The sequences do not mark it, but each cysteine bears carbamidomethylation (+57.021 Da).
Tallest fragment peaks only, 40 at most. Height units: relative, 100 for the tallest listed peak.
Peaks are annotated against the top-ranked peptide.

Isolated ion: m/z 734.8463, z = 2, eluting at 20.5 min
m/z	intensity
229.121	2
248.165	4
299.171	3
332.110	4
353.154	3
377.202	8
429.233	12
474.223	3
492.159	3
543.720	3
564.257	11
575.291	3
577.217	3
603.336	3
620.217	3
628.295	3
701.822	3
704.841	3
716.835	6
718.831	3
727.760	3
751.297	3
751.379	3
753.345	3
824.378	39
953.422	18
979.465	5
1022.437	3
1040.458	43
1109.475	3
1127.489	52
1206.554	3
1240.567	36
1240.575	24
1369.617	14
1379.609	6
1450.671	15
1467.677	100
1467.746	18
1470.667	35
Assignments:
248.165,y2 +TK
377.202,y3 +E
824.378,y7
953.422,y8 +E
1040.458,y9 +S
1127.489,y10 +S
564.257,y10(2+)
1240.575,y11 +L
1369.617,y12 +E
229.121,b2 +VE
429.233,b4 +LS
1022.437,y9-H2O
1109.475,y10-H2O
Putative peptide: VELSSESSCLETK [99%]
Modified residues: only the fixed ones; Monoisotopic mass: 1467.6763 Da; Share of listed intensity explained: 46%; Backbone bonds with an ion: 8 of 12; Observed mass: 1467.678 Da

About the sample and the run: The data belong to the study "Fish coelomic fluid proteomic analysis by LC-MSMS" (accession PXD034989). Sample details: organism: Oncorhynchus mykiss. Digestion of the proteins employed trypsin. Run on timsTOF Pro.